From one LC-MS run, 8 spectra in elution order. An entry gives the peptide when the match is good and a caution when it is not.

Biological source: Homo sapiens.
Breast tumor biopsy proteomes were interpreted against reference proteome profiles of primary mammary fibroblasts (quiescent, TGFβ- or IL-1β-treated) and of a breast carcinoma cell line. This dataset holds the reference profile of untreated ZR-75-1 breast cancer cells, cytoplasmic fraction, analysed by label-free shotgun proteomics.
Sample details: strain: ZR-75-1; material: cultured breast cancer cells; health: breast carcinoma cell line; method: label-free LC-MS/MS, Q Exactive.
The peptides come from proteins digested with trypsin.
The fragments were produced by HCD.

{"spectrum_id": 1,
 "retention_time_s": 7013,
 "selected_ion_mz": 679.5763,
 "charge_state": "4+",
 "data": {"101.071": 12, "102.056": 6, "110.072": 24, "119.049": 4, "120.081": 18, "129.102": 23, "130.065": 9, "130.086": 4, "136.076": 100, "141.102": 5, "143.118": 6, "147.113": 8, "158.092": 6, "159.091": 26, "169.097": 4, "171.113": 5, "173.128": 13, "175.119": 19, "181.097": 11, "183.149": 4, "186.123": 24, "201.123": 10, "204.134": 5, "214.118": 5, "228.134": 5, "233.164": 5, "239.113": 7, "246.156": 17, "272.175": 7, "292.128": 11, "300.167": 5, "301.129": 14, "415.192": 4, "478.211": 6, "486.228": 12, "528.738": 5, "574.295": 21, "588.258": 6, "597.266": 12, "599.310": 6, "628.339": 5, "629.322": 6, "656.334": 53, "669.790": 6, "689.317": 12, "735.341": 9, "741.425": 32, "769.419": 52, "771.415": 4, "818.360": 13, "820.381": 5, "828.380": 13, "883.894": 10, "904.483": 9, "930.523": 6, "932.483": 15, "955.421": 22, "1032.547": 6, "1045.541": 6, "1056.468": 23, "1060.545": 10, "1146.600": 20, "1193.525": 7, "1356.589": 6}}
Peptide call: REEALGLYQWIYHTHEDAQEAR
Match confidence: secure, 99%
Explained peaks: 175.12 = y1, 246.16 = y2, 574.30 = y5, 689.32 = y6, 818.36 = y7, 955.42 = y8, 478.21 = y8(2+), 1056.47 = y9, 528.74 = y9(2+), 1193.53 = y10, 597.27 = y10(2+), 1356.59 = y11, 735.34 = y12(2+), 828.38 = y13(2+), 415.19 = b3, 486.23 = b4, 599.31 = b5, 656.33 = b6, 769.42 = b7, 932.48 = b8, 1060.55 = b9, 158.09 = y1-NH3, 588.26 = y10-H2O(2+), 669.79 = y11-H2O(2+), 883.89 = y14-NH3(2+), 628.34 = a6, 741.43 = a7, 904.48 = a8, 1032.55 = a9, 143.12 = int. LG-CO, 171.11 = int. LG, 239.11 = int. HT, 292.13 = int. YQ, 301.13 = int. YH, 101.07 = Q immonium, 102.06 = E immonium, 110.07 = H immonium, 136.08 = Y immonium, 159.09 = W immonium

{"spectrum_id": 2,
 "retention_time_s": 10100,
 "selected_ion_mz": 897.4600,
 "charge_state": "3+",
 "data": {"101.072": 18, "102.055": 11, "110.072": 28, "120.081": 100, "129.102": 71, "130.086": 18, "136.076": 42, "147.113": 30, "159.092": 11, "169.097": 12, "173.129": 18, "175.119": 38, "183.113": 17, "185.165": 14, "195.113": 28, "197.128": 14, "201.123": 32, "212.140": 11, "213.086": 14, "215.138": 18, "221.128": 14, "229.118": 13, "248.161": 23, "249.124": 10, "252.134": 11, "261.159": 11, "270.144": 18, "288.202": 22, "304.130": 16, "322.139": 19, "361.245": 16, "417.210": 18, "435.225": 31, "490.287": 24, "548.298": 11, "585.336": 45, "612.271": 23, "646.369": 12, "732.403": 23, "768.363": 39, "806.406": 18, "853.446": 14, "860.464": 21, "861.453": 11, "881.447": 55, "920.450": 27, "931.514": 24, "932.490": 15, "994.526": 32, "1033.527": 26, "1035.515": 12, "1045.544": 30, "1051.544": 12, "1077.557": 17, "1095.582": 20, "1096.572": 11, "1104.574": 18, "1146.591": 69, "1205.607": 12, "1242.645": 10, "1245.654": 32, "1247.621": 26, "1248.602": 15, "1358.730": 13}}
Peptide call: NERPDGVLLTFGGQTALNC[+57.0215]GVELTK via the M+1 peak
Match confidence: probable, 90%
Explained peaks: 147.11 = y1, 248.16 = y2, 361.25 = y3, 490.29 = y4, 646.37 = y6, 806.41 = y7, 920.45 = y8, 1033.53 = y9, 1104.57 = y10, 1205.61 = y11, 249.12 = b4(2+), 612.27 = b5, 768.36 = b7, 881.45 = b8, 994.53 = b9, 1095.58 = b10, 548.30 = b10(2+), 1242.65 = b11, 129.10 = y1-H2O, 130.09 = y1-NH3, 1077.56 = b10-H2O, 853.45 = a8, 101.07 = Q immonium, 102.06 = E immonium, 120.08 = F immonium

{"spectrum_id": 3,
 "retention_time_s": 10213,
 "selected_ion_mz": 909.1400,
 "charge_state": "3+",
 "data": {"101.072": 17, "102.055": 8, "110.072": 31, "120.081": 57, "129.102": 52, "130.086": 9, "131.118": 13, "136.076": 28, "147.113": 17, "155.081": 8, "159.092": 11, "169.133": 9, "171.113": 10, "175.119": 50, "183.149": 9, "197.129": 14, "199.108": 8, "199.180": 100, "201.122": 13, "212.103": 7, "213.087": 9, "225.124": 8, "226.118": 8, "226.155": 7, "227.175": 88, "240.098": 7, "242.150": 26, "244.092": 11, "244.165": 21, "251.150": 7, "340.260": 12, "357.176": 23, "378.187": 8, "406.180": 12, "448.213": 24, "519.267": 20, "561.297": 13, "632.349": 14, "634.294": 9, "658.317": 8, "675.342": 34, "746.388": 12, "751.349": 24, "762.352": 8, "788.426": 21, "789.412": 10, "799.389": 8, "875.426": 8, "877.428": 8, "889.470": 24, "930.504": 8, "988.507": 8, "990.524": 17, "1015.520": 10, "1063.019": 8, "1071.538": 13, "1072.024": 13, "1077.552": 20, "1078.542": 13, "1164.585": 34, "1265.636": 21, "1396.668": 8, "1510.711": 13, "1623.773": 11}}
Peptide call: LLLQDPGNHLINMTSSTTLNLSADR via the M+1 peak
Match confidence: probable, 90%
Explained peaks: 175.12 = y1, 448.21 = y4, 561.30 = y5, 675.34 = y6, 788.43 = y7, 889.47 = y8, 990.52 = y9, 1077.55 = y10, 1164.59 = y11, 1265.64 = y12, 1396.67 = y13, 1510.71 = y14, 1623.77 = y15, 1071.54 = y20(2+), 227.18 = b2, 340.26 = b3, 988.51 = b9, 658.32 = y6-NH3, 1063.02 = y20-NH3(2+), 199.18 = a2, 155.08 = int. PG, 201.12 = int. LS, 213.09 = int. DP, 242.15 = int. LQ, 244.09 = int. QD, 251.15 = int. HL, 357.18 = int. LQD, 406.18 = int. PGNH, 519.27 = int. PGNHL, 632.35 = int. PGNHLI, 101.07 = Q immonium, 110.07 = H immonium

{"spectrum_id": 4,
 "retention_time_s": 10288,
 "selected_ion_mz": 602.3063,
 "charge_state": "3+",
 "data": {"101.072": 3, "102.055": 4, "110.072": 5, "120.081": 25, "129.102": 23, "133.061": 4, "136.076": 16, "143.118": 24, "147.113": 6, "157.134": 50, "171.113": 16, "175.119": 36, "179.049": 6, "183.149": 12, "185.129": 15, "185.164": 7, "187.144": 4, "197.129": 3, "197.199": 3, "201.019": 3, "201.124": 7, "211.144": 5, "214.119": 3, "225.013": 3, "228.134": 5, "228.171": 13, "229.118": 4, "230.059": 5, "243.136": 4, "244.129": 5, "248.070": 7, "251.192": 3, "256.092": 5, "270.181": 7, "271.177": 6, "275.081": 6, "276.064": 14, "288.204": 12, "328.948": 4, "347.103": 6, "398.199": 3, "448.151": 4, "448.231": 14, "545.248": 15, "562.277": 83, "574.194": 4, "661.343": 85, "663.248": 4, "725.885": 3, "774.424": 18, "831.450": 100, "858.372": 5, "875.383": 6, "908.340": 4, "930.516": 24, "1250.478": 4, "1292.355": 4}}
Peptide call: AIN[+0.9840]C[+57.0215]ATSGVVGLVNC[+57.0215]LR
Match confidence: secure, 99%
Explained peaks: 175.12 = y1, 288.20 = y2, 448.23 = y3, 562.28 = y4, 661.34 = y5, 774.42 = y6, 831.45 = y7, 930.52 = y8, 185.13 = b2, 875.38 = b9, 271.18 = y2-NH3, 545.25 = y4-NH3, 858.37 = b9-NH3, 157.13 = a2, 143.12 = int. GL-CO, 171.11 = int. GL, 201.12 = int. IN[+0.9840]-CO, 214.12 = int. VN, 229.12 = int. IN[+0.9840], 244.13 = int. SGV, 248.07 = int. N[+0.9840]C[+57.0215]-CO, 270.18 = int. VGL, 275.08 = int. NC[+57.0215], 276.06 = int. N[+0.9840]C[+57.0215], 347.10 = int. N[+0.9840]C[+57.0215]A, 448.15 = int. N[+0.9840]C[+57.0215]AT

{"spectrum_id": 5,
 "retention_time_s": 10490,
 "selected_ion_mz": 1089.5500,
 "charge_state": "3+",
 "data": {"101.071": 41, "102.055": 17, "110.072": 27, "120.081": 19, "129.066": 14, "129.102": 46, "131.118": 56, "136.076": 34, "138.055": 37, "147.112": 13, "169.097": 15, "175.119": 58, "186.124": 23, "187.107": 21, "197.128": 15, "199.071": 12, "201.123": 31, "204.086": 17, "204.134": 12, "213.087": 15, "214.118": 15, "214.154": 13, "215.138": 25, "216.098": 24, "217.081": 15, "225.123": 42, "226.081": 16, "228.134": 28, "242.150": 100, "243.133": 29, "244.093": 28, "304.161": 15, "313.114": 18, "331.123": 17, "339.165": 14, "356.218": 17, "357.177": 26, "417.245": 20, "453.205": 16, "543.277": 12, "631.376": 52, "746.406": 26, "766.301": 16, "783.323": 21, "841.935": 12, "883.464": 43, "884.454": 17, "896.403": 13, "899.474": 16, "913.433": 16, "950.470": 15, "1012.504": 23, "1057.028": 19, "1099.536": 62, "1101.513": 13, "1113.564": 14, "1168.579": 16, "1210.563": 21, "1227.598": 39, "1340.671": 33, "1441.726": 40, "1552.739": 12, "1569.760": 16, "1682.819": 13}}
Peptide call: LQDSQNNLQINVSELQTLQSEHDTLLER via the M+1 peak
Match confidence: uncertain, 55%
Other possibilities: LQDSQNNLQIN[+0.9840]VSELQTLQSEHDTLLER (outside chance, 30%); none of these (outside chance, 15%)
Explained peaks (top candidate): 175.12 = y1, 304.16 = y2, 417.25 = y3, 631.38 = y5, 746.41 = y6, 883.46 = y7, 1012.50 = y8, 1099.54 = y9, 1227.60 = y10, 1340.67 = y11, 1441.73 = y12, 841.94 = y14(2+), 242.15 = b2, 357.18 = b3, 913.43 = b8, 1210.56 = y10-NH3, 1168.58 = y20-NH3(2+), 225.12 = b2-NH3, 339.17 = b3-H2O, 783.32 = b7-NH3, 896.40 = b8-NH3, 214.15 = a2, 169.10 = int. VS-H2O, 186.12 = int. NV-CO, 187.11 = int. VS, 197.13 = int. TL-H2O, 199.07 = int. SE-H2O, 214.12 = int. NV, 215.14 = int. TL, 216.10 = int. SQ, 217.08 = int. SE, 228.13 = int. NL, 243.13 = int. EL, 244.09 = int. QD, 313.11 = int. QDS-H2O, 331.12 = int. QDS, 356.22 = int. LLE, 101.07 = Q immonium, 102.06 = E immonium, 110.07 = H immonium

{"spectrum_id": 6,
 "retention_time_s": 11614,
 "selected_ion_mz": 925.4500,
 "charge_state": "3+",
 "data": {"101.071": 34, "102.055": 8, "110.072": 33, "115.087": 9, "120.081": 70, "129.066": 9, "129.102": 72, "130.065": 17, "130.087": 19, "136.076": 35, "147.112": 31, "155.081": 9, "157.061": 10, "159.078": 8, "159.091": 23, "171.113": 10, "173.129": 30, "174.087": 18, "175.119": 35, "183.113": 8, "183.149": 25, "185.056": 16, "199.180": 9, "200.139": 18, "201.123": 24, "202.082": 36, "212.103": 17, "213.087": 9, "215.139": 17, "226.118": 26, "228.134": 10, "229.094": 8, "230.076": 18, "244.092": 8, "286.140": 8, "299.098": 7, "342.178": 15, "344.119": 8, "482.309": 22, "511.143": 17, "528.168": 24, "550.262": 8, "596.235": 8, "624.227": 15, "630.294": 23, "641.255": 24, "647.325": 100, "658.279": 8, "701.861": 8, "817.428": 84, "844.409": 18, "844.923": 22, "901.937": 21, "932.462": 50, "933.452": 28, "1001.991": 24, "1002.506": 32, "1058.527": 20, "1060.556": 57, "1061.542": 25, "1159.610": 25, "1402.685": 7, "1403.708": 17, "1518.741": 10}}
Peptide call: NSDNNLLSLDGLDNEVKDGLPNNFR via the M+1 peak
Match confidence: probable, 90%
Explained peaks: 175.12 = y1, 647.33 = y5, 817.43 = y7, 932.46 = y8, 1060.56 = y9, 1159.61 = y10, 1402.69 = y12, 701.86 = y12(2+), 844.41 = y15(2+), 901.94 = y16(2+), 1001.99 = y18(2+), 1058.53 = y19(2+), 202.08 = b2, 658.28 = b6, 630.29 = y5-NH3, 185.06 = b2-NH3, 299.10 = b3-H2O, 528.17 = b5-NH3, 641.26 = b6-NH3, 174.09 = a2, 171.11 = int. GL, 173.13 = int. LS-CO, 183.11 = int. LS-H2O, 200.14 = int. NL-CO, 201.12 = int. LS, 212.10 = int. PN, 228.13 = int. NL, 229.09 = int. NN, 230.08 = int. DN, 244.09 = int. NE, 286.14 = int. LDG, 342.18 = int. NNL, 344.12 = int. DNN, 102.06 = E immonium, 120.08 = F immonium

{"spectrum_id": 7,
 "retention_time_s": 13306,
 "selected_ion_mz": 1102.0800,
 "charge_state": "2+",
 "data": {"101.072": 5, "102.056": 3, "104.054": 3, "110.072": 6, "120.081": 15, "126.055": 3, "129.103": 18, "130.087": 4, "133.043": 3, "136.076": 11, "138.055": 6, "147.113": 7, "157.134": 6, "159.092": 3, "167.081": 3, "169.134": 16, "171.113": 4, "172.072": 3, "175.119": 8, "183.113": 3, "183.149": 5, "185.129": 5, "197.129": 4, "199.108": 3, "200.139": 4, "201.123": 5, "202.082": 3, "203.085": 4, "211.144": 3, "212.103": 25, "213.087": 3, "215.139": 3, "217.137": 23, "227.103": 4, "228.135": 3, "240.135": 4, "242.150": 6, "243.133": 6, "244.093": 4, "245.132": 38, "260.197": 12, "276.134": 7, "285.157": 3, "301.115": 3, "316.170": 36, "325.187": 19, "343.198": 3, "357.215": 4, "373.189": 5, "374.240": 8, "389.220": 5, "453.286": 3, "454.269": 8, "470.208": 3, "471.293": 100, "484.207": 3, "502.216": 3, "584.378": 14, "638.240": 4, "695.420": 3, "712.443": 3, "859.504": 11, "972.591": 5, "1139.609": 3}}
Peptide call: IMALGNEDGSIEIFQIPNLK via the M+1 peak
Match confidence: probable, 90%
Explained peaks: 147.11 = y1, 260.20 = y2, 374.24 = y3, 471.29 = y4, 584.38 = y5, 712.44 = y6, 859.50 = y7, 972.59 = y8, 245.13 = b2, 316.17 = b3, 129.10 = y1-H2O, 130.09 = y1-NH3, 357.22 = y3-NH3, 453.29 = y4-H2O, 454.27 = y4-NH3, 217.14 = a2, 157.13 = int. AL-CO, 171.11 = int. LG, 172.07 = int. GN, 183.11 = int. SI-H2O, 183.15 = int. IP-CO, 185.13 = int. AL, 200.14 = int. NL-CO, 201.12 = int. SI, 203.09 = int. MA, 211.14 = int. IP, 212.10 = int. PN, 215.14 = int. IE-CO, 228.14 = int. NL, 242.15 = int. QI, 243.13 = int. IE, 244.09 = int. NE, 276.13 = int. FQ, 285.16 = int. LGN, 301.12 = int. GNE, 325.19 = int. IPN, 373.19 = int. MALG, 389.22 = int. IFQ, 101.07 = Q immonium, 102.06 = E immonium, 104.05 = M immonium, 120.08 = F immonium

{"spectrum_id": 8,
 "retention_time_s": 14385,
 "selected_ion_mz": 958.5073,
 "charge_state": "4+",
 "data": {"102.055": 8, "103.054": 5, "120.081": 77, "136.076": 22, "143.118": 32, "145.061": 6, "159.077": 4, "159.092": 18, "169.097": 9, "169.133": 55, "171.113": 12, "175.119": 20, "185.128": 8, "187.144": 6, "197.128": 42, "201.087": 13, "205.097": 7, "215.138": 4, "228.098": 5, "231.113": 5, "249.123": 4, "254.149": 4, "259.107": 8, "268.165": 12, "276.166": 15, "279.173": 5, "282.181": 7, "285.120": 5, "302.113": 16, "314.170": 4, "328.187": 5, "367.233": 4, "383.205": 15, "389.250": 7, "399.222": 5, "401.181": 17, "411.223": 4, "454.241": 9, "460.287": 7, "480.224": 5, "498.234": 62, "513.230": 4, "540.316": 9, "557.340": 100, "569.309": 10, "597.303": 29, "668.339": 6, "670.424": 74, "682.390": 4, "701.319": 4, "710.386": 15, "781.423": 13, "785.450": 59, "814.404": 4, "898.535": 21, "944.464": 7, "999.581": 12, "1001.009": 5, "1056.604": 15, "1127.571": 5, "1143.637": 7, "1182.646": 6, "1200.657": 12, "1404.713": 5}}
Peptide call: AVPVWDVLASGYVSGAAREELLAEFGSGTLDLPALTR
Match confidence: probable, 90%
Explained peaks: 175.12 = y1, 276.17 = y2, 389.25 = y3, 460.29 = y4, 557.34 = y5, 279.17 = y5(2+), 670.42 = y6, 785.45 = y7, 898.54 = y8, 999.58 = y9, 1056.60 = y10, 1143.64 = y11, 1200.66 = y12, 171.11 = b2, 268.17 = b3, 367.23 = b4, 668.34 = b6, 540.32 = y5-NH3, 1182.65 = y12-H2O, 143.12 = a2, 145.06 = int. SG, 159.08 = int. AS, 169.10 = int. PA, 169.13 = int. VP-CO, 185.13 = int. LA, 187.14 = int. TL-CO, 197.13 = int. VP, 201.09 = int. AE, 205.10 = int. FG, 215.14 = int. TL, 282.18 = int. LPA, 302.11 = int. WD, 314.17 = int. LAE, 328.19 = int. DVL, 383.21 = int. PVW, 399.22 = int. DVLA, 401.18 = int. VWD, 498.23 = int. PVWD, 597.30 = int. PVWDV, 710.39 = int. PVWDVL, 102.06 = E immonium, 120.08 = F immonium, 136.08 = Y immonium, 159.09 = W immonium